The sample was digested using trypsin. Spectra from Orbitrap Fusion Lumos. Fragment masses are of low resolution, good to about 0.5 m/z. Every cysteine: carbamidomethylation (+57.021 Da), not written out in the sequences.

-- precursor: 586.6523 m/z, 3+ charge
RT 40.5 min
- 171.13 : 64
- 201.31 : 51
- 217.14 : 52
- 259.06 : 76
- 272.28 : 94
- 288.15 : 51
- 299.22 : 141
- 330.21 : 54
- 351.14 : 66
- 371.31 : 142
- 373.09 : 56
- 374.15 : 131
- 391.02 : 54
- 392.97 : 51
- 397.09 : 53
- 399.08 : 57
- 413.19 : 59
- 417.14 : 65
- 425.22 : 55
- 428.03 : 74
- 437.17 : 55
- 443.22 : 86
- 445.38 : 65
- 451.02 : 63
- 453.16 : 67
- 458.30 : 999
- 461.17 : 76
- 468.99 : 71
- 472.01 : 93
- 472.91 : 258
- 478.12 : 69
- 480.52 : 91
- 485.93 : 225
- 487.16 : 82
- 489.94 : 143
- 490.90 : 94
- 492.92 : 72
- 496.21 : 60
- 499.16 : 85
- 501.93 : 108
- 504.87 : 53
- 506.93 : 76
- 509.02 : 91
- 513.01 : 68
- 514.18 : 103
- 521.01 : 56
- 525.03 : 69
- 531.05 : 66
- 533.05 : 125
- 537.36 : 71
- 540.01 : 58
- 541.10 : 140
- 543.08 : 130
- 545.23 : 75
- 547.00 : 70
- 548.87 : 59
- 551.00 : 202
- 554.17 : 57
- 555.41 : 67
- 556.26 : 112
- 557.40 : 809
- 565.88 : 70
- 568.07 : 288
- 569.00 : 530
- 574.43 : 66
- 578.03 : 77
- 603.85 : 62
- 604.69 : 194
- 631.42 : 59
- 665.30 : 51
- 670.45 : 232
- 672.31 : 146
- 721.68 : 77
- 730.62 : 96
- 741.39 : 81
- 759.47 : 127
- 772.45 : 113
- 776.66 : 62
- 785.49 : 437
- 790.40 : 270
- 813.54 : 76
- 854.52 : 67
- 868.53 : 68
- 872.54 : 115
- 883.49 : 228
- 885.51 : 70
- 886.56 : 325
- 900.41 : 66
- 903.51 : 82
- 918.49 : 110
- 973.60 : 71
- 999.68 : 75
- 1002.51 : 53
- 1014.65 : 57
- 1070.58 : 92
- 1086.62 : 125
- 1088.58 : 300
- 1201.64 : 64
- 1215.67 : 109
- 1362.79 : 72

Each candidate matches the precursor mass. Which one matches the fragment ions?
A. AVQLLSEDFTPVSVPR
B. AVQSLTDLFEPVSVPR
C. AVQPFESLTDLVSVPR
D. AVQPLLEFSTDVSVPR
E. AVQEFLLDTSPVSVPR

Answer: C, AVQPFESLTDLVSVPR.

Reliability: almost certain, 99%
Ion assignments:
272.28	y2
371.31	y3
458.30	y4
557.40	y5
670.45	y6
785.49	y7
886.56	y8
999.68	y9
1086.62	y10
1215.67	y11
1362.79	y12
730.62	y13++
171.13	b2
299.22	b3
672.31	b6
759.47	b7
872.54	b8
973.60	b9
1088.58	b10
1201.64	b11
868.53	y8-H2O
741.39	b7-H2O
854.52	b8-H2O
1070.58	b10-H2O